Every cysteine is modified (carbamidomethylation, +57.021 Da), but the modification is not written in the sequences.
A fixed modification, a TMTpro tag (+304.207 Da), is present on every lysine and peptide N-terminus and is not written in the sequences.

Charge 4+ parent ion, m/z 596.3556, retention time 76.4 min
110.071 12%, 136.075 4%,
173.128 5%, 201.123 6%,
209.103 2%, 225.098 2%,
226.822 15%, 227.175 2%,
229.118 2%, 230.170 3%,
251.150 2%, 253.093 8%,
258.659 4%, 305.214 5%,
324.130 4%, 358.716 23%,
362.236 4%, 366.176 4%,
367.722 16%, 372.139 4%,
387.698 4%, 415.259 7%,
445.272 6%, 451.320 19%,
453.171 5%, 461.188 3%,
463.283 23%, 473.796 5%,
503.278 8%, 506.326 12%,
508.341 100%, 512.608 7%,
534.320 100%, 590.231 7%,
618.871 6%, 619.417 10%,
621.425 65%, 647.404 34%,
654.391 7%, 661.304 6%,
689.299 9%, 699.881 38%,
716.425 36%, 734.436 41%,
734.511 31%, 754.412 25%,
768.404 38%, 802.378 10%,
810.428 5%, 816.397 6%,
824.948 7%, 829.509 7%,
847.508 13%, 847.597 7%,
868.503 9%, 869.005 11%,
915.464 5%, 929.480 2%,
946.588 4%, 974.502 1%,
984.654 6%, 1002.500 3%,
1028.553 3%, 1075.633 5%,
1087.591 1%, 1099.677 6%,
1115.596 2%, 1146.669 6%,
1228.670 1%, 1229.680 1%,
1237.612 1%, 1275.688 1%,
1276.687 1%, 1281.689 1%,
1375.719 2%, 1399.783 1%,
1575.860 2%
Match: GTAISLVEAHDHLLLGK, near certain
Molecular formula: C95[13C]14H182N24[15N]4O30
Precursor mass error: +0.2 ppm
Bonds covered: 15 of 16
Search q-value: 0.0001
Measured neutral mass: 2381.393 Da
Order not shown by the fragments: L6-V7
Annotated peaks:
110.07  immonium H
173.13  internal IS-CO
201.12  internal IS
209.10  internal AH
225.10  internal HD-CO
227.18  internal LL
229.12  internal VE
251.15  internal HL
253.09  internal HD
305.21  intact tag
324.13  internal AHD
362.24  b1+
366.18  internal DHL
445.27  b2-H2O+
451.32  y1+
453.17  internal EAHD
461.19  internal AHDH
463.28  b2+
506.33  a3+
508.34  y2+
512.61  b12+++
534.32  b3+
618.87  y8++
621.43  y3+
647.40  b4+
654.39  y9++
699.88  b11++
716.43  b5-H2O+
734.44  b5+
734.51  y4+
768.40  b12++
824.95  b13++
829.51  b6-H2O+
847.60  y5+
868.50  y13++
869.01  y13++ isotope
946.59  b7+
984.65  y6+
1075.63  b8+
1099.68  y7+
1146.67  b9+

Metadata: Enzymatic digestion was performed using trypsin. MS/MS acquired on Orbitrap Fusion Lumos.